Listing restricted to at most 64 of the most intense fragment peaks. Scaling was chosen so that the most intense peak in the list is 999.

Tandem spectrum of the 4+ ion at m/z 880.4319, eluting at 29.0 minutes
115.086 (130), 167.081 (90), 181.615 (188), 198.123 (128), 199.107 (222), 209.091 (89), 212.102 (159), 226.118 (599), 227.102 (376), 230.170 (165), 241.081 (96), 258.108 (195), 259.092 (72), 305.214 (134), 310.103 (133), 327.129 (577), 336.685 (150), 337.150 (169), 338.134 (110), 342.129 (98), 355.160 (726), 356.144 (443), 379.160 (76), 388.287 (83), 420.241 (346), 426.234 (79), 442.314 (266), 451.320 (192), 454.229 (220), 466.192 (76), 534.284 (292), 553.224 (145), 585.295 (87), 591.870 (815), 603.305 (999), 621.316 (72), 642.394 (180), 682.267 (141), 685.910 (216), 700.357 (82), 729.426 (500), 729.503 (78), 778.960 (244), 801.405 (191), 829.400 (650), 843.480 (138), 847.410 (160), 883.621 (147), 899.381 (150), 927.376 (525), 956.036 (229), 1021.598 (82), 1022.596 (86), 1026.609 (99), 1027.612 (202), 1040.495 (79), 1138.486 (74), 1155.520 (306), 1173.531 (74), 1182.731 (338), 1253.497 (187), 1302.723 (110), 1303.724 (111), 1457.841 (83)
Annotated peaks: y1 +K[+304.2071] = 451.320, y2 +K[+304.2071] = 883.621, y2^2 = 442.314, y5 +PSD = 1182.731, y5^2 = 591.870, y6^2 +T = 642.394, y7^2 +S = 685.910, y8 +S = 1457.841, y8^2 = 729.426, y9^2 +V = 778.960, y10^2 +E = 843.480, y12^2 +PQ = 956.036, b1 +[+304.2071]-D = 420.241, b2 +N = 534.284, b5 +S[+79.9663]PE = 927.376, b8 +PND = 1253.497, b3-98 = 603.305, b4-98 = 700.357, b5-98 = 829.400, b7-98 = 1040.495, b8-98 = 1155.520, a5 = 899.381, internal PQ-28 = 198.123, internal TP = 199.107, internal PE-18 = 209.091, internal PN = 212.102, internal PQ = 226.118, internal PE = 227.102, internal EE-18 = 241.081, internal QE = 258.108, internal EE = 259.092, internal PND = 327.129, internal EPQ-18 = 337.150, internal PEE-18 = 338.134, internal DPE = 342.129, internal EPQ = 355.160, internal PEE = 356.144, internal PQEV = 454.229, internal PEPND = 553.224, internal PNDPEE = 682.267, tag ion = 305.214
Peptide candidates:
  [+304.2071]-DNS[+79.9663]PEPNDPEEPQEVSSTPSDK[+304.2071]K[+304.2071] | 99%
Calculated monoisotopic mass: 3517.6919 Da
Matched intensity: 82%
Protein match: Sp110 nuclear body protein (SP110, Q9HB58)
Protein positions: 254-276
Protein's organism: Homo sapiens
Observed mass: 3517.698 Da

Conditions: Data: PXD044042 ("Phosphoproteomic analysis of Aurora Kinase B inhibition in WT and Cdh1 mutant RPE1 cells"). Sample: Homo sapiens. Experimental condition: strain: RPE1; material: cells; tmt mix: wild type and Cdh1 mutant, barasertib and untreated. The peptides come from proteins digested with trypsin. The measurements used Orbitrap Eclipse as the mass spectrometer and HCD for fragmentation.